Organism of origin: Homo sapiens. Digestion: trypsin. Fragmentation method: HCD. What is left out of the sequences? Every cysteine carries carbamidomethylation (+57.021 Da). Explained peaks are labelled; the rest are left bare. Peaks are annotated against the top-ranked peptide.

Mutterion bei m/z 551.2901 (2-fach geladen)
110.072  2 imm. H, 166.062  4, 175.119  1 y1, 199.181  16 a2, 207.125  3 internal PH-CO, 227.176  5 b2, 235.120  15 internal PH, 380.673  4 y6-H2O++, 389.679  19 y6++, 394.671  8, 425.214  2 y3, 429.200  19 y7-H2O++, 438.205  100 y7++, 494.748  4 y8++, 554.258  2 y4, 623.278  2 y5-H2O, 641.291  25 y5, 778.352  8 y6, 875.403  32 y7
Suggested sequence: LLPHSEYSR
Confidence: 99%
Alternatives: n/a
Elemental formula: C49H76N14O15 | Calculated mass: 1100.5615 Da | Error: +3.8 ppm | Bond coverage: 7 of 8 | Protein: WD repeat-containing protein 20 (WDR20, Q8TBZ3) | Protein positions: 26-34 | Protein's organism: Homo sapiens | Residues the ladder does not order: Y7-S8